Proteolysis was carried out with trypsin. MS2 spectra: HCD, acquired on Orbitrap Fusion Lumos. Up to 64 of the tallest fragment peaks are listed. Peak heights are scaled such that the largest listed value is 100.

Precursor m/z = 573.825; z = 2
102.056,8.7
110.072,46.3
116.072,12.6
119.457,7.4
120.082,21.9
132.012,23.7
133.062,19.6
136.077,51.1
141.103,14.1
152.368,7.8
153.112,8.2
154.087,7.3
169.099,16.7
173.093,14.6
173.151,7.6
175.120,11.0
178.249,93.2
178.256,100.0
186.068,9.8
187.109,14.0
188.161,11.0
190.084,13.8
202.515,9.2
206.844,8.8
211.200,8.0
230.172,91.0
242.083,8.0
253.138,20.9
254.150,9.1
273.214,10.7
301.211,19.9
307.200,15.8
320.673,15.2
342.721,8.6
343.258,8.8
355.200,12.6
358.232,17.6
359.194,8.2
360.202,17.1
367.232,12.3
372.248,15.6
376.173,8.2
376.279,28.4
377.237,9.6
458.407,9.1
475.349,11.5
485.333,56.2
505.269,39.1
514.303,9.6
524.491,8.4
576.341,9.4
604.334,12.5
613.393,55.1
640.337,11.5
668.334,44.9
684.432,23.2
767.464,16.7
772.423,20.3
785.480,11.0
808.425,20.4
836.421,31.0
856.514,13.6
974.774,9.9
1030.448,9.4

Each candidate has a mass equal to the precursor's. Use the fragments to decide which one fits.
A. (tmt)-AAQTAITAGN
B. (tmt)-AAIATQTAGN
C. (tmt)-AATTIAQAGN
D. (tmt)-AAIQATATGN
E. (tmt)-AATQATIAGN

D, (tmt)-AAIQATATGN.

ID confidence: very strong
Assignments: y(1) (133.062), y(2) (190.084), whole tag (230.172), a(1) (273.214), b(1) (301.211), b(2) (372.248), b(3) (485.333), b(4) (613.393), b(5) (684.432), b(6)-H2O (767.464), b(6) (785.480), b(7) (856.514)